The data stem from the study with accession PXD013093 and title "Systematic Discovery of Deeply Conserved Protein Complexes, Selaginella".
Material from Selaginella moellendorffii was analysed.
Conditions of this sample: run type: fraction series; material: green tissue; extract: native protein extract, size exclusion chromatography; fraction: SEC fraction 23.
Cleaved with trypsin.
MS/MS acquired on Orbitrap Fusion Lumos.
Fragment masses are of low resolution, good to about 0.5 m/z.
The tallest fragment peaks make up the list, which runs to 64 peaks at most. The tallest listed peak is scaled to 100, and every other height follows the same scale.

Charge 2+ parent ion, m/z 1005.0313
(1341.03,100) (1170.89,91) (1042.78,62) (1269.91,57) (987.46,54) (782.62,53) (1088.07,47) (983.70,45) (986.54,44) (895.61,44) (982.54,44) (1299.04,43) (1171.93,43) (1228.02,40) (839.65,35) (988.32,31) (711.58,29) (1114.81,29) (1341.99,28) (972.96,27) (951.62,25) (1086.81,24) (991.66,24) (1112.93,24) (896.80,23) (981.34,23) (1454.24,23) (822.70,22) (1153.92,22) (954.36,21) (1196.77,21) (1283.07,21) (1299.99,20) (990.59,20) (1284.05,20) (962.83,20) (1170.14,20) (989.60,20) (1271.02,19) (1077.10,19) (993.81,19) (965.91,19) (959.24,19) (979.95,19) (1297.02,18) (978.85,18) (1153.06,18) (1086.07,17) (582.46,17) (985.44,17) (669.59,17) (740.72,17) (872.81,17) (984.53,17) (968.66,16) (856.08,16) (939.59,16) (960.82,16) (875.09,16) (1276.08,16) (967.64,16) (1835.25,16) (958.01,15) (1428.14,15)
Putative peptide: NQAELIAVQFIAEM[+15.9949]FLR
Estimated probability: 99%
PTMs: oxidation on M14
Calculated mass: 2008.0452 Da
Precursor error: +1.4 ppm
Intensity explained: 47%
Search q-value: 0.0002
Residues the ladder does not order: N1-I6, M14-L16
Peaks accounted for: y4 = 582.46, y5 = 711.58, y6 = 782.62, y7 = 895.61, y8 = 1042.78, y9 = 1170.89, y10 = 1269.91, y11 = 1341.03, b6 = 669.59, b7 = 740.72, b8 = 839.65, b9 = 967.64, b10 = 1114.81, b11 = 1228.02, b12 = 1299.04, b16 = 1835.25, b8-NH3 = 822.70, a10 = 1086.81, y7 iso1 = 896.80, y9 iso1 = 1171.93, y10 iso1 = 1271.02, b12 iso1 = 1299.99, y11 iso1 = 1341.99